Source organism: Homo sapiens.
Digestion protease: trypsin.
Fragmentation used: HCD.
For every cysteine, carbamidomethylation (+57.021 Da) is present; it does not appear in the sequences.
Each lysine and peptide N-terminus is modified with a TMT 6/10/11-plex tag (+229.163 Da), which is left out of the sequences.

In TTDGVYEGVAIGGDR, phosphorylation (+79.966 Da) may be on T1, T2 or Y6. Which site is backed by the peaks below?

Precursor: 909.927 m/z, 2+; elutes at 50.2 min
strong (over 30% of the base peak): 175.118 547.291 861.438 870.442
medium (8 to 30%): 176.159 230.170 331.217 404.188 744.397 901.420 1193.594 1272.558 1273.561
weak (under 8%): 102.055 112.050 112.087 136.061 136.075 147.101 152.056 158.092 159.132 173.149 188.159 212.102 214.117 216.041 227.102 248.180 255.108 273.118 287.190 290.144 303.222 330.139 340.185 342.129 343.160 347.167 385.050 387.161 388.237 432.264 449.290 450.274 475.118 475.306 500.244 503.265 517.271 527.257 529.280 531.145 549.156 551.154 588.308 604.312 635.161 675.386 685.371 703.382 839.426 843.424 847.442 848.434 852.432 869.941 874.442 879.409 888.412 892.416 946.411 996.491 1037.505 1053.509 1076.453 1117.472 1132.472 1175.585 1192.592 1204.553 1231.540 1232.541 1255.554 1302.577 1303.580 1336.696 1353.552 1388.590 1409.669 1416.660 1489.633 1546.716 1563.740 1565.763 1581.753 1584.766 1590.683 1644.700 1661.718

The modification resides on Y6; written in full, TTDGVY[Phospho]EGVAIGGDR. Placement on Y6 fits b3 at 547.291, b5 at 703.382 and y12 at 1272.558; placement on T2 does not. Putting the modification on Y6 matches b1 at 331.217, b3 at 547.291 and y12 at 1272.558; putting it on T1 does not.

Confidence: high, 99%
Identified fragments: {"547.291": "b3", "175.118": "y1", "230.170": "intact tag", "901.420": "precursor-NH3^2+", "331.217": "b1", "404.188": "y4", "744.397": "y8", "1272.558": "y12", "387.161": "y4-NH3", "703.382": "b5", "517.271": "y5", "588.308": "y6", "303.222": "a1", "432.264": "b2", "675.386": "a5", "604.312": "b4", "1132.472": "b8", "347.167": "y3", "112.087": "immonium R-NH3", "158.092": "y1-NH3", "529.280": "b3-H2O", "216.041": "immonium Y(ph)", "330.139": "y3-NH3", "343.160": "int. IGGD", "1231.540": "b9", "500.244": "y5-NH3", "1302.577": "b10", "273.118": "y2-NH3", "136.075": "immonium Y", "102.055": "immonium E", "685.371": "b5-H2O", "946.411": "b6", "290.144": "y2"}